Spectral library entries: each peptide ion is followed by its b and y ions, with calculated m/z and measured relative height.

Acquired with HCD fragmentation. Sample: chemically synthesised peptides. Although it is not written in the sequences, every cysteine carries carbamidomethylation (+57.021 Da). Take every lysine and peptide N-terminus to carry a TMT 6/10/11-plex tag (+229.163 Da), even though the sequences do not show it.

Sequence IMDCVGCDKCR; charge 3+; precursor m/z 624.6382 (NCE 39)
175.12 470 y1
335.15 80 y2
343.25 529 b1
346.71 809 y3++
404.22 40 y4++
474.29 270 b2
484.24 40 y5++
512.75 100 y6++
562.28 60 y7++
589.32 999 b3
642.30 589 y8++
692.41 160 y3
699.81 110 y9++
749.35 390 b4
765.33 340 y10++
807.43 40 y4
848.42 90 b5
849.40 190 b10++
905.44 100 b6
967.47 40 y5
1024.49 150 y6
1180.50 110 b8
1283.59 40 y8

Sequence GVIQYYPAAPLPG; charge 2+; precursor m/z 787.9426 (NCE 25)
173.09 999 y2
286.18 10 y3
383.23 180 y4
454.27 40 y5
499.34 20 b3
622.36 60 y7
627.40 40 b4
790.47 140 b5
953.53 430 b6
1121.62 90 b8
1192.66 410 b9
1402.79 240 b11

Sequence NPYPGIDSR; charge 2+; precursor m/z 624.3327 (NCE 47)
175.12 220 y1
262.15 999 y2
344.21 480 b1
377.18 20 y3
441.27 120 b2
547.28 10 y5
604.33 70 b3
644.34 70 y6
758.40 30 b5
904.45 40 y8

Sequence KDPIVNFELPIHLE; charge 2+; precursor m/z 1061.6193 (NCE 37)
148.06 20 y1
261.14 80 y2
398.20 619 y3
511.29 20 y4
587.43 220 b1
608.34 220 y5
636.89 280 b7++
701.41 999 b8++
702.46 989 b2
721.42 50 y6
757.95 500 b9++
799.51 30 b3
806.48 60 b10++
863.02 40 b11++
912.59 150 b4
931.55 40 b12++
1011.66 130 b5
1125.70 140 b6
1272.77 60 b7
1401.81 210 b8
1514.90 90 b9

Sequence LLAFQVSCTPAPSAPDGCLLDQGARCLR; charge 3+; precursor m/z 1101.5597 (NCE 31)
175.12 60 y1
343.25 70 b1
430.73 500 y7++
456.34 60 b2
488.24 20 y8++
527.38 60 b3
674.44 30 b4
681.34 10 y11++
709.85 999 y12++
767.37 20 y13++
802.50 70 b5
815.89 40 y14++
860.45 50 y7
901.57 60 b6
943.45 50 y17++
988.60 30 b7
1027.50 70 y19++
1078.02 20 y20++
1148.63 40 b8
1158.04 30 y21++
1201.55 70 y22++
1249.68 110 b9
1251.09 40 y23++
1315.12 30 y24++
1417.77 60 b11
1418.70 50 y12
1424.17 60 y26++
1564.78 20 b27++
1672.89 20 b14
1884.97 60 b16

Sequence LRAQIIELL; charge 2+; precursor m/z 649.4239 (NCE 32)
132.10 50 y1
245.19 130 y2
349.73 30 b4++
374.23 10 y3
406.27 80 b5++
462.81 200 b6++
527.33 999 b7++
570.39 40 b3
583.88 490 b8++
811.54 20 b5
924.62 30 b6
1053.66 80 b7
1166.75 10 b8

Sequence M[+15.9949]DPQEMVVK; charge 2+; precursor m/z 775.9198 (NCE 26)
376.28 290 y1
377.21 100 b1
475.34 170 y2
492.23 719 b2
574.41 80 y3
705.45 100 y4
717.34 10 b4
834.50 50 y5
846.39 50 b5
962.55 10 y6
977.43 50 b6
1059.61 999 y7
1076.50 70 b7
1174.63 100 y8
1175.56 120 b8

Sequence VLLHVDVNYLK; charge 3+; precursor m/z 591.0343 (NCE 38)
329.24 70 b1
346.74 579 b4++
376.28 360 y1
396.27 90 b5++
442.32 220 b2
453.78 999 b6++
489.36 300 y2
503.32 80 b7++
555.41 799 b3
560.34 140 b8++
641.87 20 b9++
652.42 190 y3
692.47 130 b4
766.47 210 y4
791.53 10 b5
865.53 70 y5
906.56 20 b6
980.56 100 y6
1079.63 30 y7

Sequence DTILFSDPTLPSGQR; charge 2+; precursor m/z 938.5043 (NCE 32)
175.12 50 y1
345.20 100 b1
360.20 10 y3
446.24 100 b2
447.23 20 y4
544.28 120 y5
559.33 160 b3
657.37 10 y6
672.41 180 b4
819.48 110 b5
855.47 999 y8
906.51 80 b6
970.50 40 y9
1021.54 629 b7
1057.53 70 y10
1204.60 100 y11
1219.64 30 b9
1317.68 90 y12
1332.72 50 b10
1430.76 30 y13
1531.81 40 y14

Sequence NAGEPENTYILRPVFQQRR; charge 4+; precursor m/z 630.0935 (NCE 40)
175.12 519 y1
331.22 20 y2
344.21 170 b1
415.25 220 b2
465.77 60 y7++
472.27 480 b3
492.62 20 y11+++
526.31 30 y12+++
543.82 10 y8++
564.32 40 y13+++
587.34 20 y4
600.36 50 y9++
601.31 999 b4
639.69 40 y15+++
656.90 60 y10++
698.37 30 b5
734.41 30 y5
738.43 80 y11++
788.96 70 y12++
794.42 20 b12++
827.41 120 b6
842.95 10 b13++
845.98 90 y13++
910.50 60 y14++
930.53 50 y7
941.45 60 b7
959.03 50 y15++
1042.50 20 b8
1087.58 20 y18++

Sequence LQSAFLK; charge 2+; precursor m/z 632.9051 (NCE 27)
343.25 999 b1
376.28 509 y1
471.31 480 b2
489.36 310 y2
558.34 220 b3
629.38 340 b4
636.43 410 y3
707.47 240 y4
776.45 230 b5
794.50 370 y5
889.53 180 b6
922.56 400 y6

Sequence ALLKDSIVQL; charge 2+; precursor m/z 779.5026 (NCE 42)
132.10 30 y1
260.16 40 y2
301.21 280 b1
414.29 280 b2
500.33 999 b5++
527.38 160 b3
543.85 989 b6++
600.39 430 b7++
649.93 230 b8++
713.96 60 b9++
884.63 20 b4
999.66 110 b5
1031.63 20 y7
1086.69 70 b6
1144.71 40 y8
1199.78 20 b7
1257.80 10 y9

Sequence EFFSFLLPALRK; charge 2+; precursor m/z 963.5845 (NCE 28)
359.21 390 b1
376.28 270 y1
506.28 300 b2
653.35 290 b3
740.38 230 b4
775.95 160 b11++
784.48 370 y11++
813.55 999 y5
887.45 230 b5
926.63 400 y6
1000.53 410 b6
1039.72 160 y7
1113.62 500 b7
1186.79 110 y8
1273.82 130 y9
1420.89 70 y10